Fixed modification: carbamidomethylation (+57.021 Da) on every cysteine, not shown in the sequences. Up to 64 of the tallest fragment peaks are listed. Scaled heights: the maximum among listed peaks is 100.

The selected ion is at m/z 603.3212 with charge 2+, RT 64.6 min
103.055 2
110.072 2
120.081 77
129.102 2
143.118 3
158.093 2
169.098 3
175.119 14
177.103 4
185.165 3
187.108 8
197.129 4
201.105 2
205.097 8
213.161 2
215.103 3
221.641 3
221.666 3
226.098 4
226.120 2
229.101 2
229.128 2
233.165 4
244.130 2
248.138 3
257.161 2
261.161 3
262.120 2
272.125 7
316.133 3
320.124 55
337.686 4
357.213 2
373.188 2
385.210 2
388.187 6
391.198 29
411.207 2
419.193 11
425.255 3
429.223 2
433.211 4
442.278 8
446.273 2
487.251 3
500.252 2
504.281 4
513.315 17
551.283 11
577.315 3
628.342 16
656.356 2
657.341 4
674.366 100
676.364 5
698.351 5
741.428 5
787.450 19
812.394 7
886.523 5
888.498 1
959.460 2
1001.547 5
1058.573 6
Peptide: FGDVIPMSLAR
Confidence: 0.99
Runners-up: none
PTMs: none; Calculated monoisotopic mass: 1204.6274 Da; Backbone bonds with an ion: 8 of 10; Stretches of unproven order: S8-A10
Assignments: 674.366: y6 | 120.081: immonium F | 320.124: b3 | 391.198: a4 | 787.450: y7 | 175.119: y1 | 419.193: b4 | 205.097: b2 | 187.108: int DV-28 | 272.125: int GDV | 1058.573: y10 | 886.523: y8 | 1001.547: y9 | 657.341: y6-17 | 337.686: y6^2 | 177.103: a2 | 577.315: y5 | 316.133: int PMS | 185.165: int VI-28 | 215.103: int DV | 446.273: y4 | 385.210: int GDVI | 158.093: y1-17 | 213.161: int VI | 229.128: y2-17 | 656.356: y6-18 | 201.105: int PM-28 | 229.101: int PM | 500.252: int PMSLA

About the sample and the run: organism=Homo sapiens. Digested with trypsin. Dissociation method: HCD.